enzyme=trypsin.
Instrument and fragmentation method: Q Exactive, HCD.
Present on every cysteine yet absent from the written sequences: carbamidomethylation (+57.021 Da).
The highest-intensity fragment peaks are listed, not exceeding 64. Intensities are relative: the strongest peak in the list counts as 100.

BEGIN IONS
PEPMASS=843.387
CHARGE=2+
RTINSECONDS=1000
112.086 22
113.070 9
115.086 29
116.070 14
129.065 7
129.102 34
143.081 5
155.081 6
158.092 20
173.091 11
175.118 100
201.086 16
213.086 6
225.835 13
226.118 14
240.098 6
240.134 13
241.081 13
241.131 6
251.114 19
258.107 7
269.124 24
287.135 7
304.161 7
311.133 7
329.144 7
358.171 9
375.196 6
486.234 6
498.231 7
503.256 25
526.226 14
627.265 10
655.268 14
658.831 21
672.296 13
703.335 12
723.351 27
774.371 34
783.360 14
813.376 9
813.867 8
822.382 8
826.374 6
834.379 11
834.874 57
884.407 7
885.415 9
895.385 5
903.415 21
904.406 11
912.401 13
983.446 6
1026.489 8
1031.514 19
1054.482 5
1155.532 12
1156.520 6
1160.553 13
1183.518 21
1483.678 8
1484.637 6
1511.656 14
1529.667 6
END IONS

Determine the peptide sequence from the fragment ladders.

The precursor has m/z 843.387 and charge 2+, which gives a neutral mass of 1684.759 Da.

y series, C-terminal end first, starting from the mass of water plus a proton (19.018):
y1 175.118: +156.100 = R
y2 304.161: +129.043 = E
y3 375.196: +71.035 = A
y4 503.256: +128.060 = Q
y6 703.335: +200.079 = a gap, perhaps A + E
y7 774.371: +71.036 = A
y8 903.415: +129.044 = E
y9 1031.514: +128.099 = K
y10 1160.553: +129.039 = E
Delta (MH+ - last y): 525.21 = a gap that this step does not resolve

The b ions, taken from the N-terminus, build up from a proton (1.007):
b ion 241.081: +240.074 = a gap that this step does not resolve
b ion 526.226: +285.145 = a gap, perhaps E + R, or V + W
b ion 655.268: +129.042 = E
b ion 783.360: +128.092 = K
b ion 912.401: +129.041 = E
b ion 983.446: +71.045 = A
b ion 1054.482: +71.036 = A
b ion 1183.518: +129.036 = E
b ion 1511.656: +328.138 = a gap that this step does not resolve
Subtracting water and the last b ion from MH+: 156.10 = R

Reading, N- to C-terminus: <240.074><285.145>EKEAAEQAER (unresolved stretches are given as masses).

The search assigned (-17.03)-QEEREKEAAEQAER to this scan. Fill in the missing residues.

Gap 240.074 -> (-17.03)-QE (240.075)
Gap 285.145 -> ER (285.144)
Its calculated mass is 1684.765 Da, and the precursor gives 1684.759.

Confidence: confident, 99%
Peak identities:
| m/z | ion |
|---|---|
| 112.09 | R-NH3 immonium |
| 115.09 | AA-CO internal |
| 143.08 | AA internal |
| 158.09 | y1-NH3 |
| 173.09 | EA-CO internal |
| 175.12 | y1 |
| 201.09 | EA internal |
| 213.09 | a2 |
| 240.10 | EQ-H2O internal |
| 241.08 | b2 |
| 258.11 | EQ internal |
| 287.14 | y2-NH3 |
| 304.16 | y2 |
| 311.13 | AEQ-H2O internal |
| 329.14 | AEQ internal |
| 358.17 | y3-NH3 |
| 375.20 | y3 |
| 486.23 | y4-NH3 |
| 498.23 | a4 |
| 503.26 | y4 |
| 526.23 | b4 |
| 655.27 | b5 |
| 658.83 | y11 2+ |
| 703.34 | y6 |
| 723.35 | y12 2+ |
| 774.37 | y7 |
| 783.36 | b6 |
| 834.38 | precursor-H2O 2+ |
| 834.87 | precursor-NH3 2+ |
| 884.41 | a7 |
| 895.39 | b7-NH3 |
| 903.42 | y8 |
| 912.40 | b7 |
| 983.45 | b8 |
| 1026.49 | a9 |
| 1031.51 | y9 |
| 1054.48 | b9 |
| 1155.53 | a10 |
| 1160.55 | y10 |
| 1183.52 | b10 |
| 1511.66 | b13 |